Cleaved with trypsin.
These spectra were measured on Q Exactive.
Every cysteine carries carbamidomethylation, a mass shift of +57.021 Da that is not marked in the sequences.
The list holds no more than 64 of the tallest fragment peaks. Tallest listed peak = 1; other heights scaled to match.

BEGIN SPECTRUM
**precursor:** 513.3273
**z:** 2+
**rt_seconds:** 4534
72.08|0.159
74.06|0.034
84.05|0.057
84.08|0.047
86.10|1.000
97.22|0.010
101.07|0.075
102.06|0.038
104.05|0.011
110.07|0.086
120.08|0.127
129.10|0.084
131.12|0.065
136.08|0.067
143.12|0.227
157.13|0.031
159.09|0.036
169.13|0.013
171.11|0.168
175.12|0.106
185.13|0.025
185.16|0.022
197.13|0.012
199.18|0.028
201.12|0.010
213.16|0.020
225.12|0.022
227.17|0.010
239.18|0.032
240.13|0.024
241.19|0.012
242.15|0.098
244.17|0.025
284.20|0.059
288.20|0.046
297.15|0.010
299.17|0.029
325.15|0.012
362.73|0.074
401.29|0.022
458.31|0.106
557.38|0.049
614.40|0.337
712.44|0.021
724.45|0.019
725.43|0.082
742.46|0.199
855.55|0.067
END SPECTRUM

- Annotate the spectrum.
  72.08 V immonium
84.05 Q-NH3 immonium
86.10 L/I immonium
101.07 Q immonium
143.12 a2+
171.11 b2+
175.12 y1+
199.18 int. LL-CO
227.17 int. LL
242.15 int. LQ
284.20 b3+
288.20 y2+
299.17 int. LQG
401.29 y3+
458.31 y4+
557.38 y5+
614.40 y6+
725.43 y7-NH3+
742.46 y7+
855.55 y8+

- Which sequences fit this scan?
  1. GLLQGVGLLR (99%)

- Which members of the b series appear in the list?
  b2 and b3.

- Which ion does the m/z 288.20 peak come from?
  You are looking at y2+ at m/z 288.20, which corresponds to the last 2 residues (LR), charge 1+.

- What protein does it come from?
  Aspartate kinase/homoserine dehydrogenase (MXAN_2278, Q1DA24), residues 103 to 112.

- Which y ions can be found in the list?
  y1, y2, y3, y4, y5, y6, y7 and y8.